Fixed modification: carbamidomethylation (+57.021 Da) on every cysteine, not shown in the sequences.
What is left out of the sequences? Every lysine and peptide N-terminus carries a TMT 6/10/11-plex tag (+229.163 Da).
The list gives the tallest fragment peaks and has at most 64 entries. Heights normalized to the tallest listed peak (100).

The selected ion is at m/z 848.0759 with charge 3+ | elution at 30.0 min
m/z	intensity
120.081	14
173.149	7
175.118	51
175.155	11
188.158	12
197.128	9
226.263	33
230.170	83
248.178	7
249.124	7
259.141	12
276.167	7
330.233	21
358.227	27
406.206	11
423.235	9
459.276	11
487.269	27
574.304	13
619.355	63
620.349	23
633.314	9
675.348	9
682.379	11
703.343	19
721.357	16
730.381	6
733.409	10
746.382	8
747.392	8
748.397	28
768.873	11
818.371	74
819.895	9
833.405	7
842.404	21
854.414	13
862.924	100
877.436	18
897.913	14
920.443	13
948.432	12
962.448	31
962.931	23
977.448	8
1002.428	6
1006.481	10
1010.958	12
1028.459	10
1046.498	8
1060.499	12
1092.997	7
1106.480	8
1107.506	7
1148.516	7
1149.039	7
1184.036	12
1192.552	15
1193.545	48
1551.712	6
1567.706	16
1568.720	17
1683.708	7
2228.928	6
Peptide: QESEN(+0.98)SCNKEEEPVFTR, near certain
Modified residues: deamidation on N5 | Monoisotopic mass: 2541.2059 Da | Error: -0.0 ppm | Share of listed intensity explained: 68% | Bond coverage: 14 of 16 | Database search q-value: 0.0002 | From protein: Protein PRRC2C (PRRC2C, Q9Y520) | Species: Homo sapiens
Labelled peaks:
862.92  y12²⁺
230.17  cleaved tag
818.37  b5
619.36  y5
175.12  y1
962.45  b12²⁺
748.40  y6
487.27  b2
358.23  b1
330.23  a1
842.40  precursor-NH3³⁺
703.34  b4
877.44  y7
897.91  b11²⁺
120.08  immonium F
920.44  y13²⁺
574.30  b3
854.41  y12-NH3²⁺
1060.50  b14²⁺
259.14  y2-NH3
1010.96  b13²⁺
682.38  y9²⁺
768.87  b9²⁺
406.21  y3-NH3
459.28  a2
1006.48  y8
1028.46  y15²⁺
675.35  a4
197.13  int(PV)
423.24  y3
833.41  b10²⁺
1093.00  y16²⁺
276.17  y2
249.12  int(FT)
730.38  y6-H2O

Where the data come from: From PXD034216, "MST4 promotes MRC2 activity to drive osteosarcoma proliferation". Organism(s): Homo sapiens. Experimental condition: strain: SaOS-2; material: osteosarcoma cells; tmt mix: MST4 overexpression and empty vector control, three replicates each. The sample was digested using trypsin. Setup: Orbitrap Fusion, HCD.